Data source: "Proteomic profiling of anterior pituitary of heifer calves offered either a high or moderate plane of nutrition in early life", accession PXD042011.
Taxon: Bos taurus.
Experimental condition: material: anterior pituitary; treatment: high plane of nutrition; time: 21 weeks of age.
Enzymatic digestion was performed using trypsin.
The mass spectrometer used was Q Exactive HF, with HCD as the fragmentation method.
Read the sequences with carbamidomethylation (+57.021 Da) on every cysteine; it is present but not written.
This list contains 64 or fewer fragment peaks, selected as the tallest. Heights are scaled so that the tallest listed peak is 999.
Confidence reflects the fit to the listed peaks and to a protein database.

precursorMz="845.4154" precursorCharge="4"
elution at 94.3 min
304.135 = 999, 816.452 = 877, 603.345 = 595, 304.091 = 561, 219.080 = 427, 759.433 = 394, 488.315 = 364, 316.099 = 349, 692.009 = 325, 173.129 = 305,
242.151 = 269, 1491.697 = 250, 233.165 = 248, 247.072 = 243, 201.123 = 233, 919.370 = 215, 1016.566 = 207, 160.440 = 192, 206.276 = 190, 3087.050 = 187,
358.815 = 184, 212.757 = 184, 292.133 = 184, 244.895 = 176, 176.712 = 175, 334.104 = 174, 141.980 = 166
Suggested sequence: DMSISNTTMDEFRQHLQATGVSLGGVDLTVR
Estimated confidence: about even, 60%
Other contenders: none of these (about even, 40%)
Observed mass: 3377.632 Da
Assigned peaks:
y4	488.315
y5	603.345
y7	759.433
y8	816.452
y10	1016.566
b2	247.072
b3	334.104
a2	219.080
internal-SI-CO	173.129
internal-SI	201.123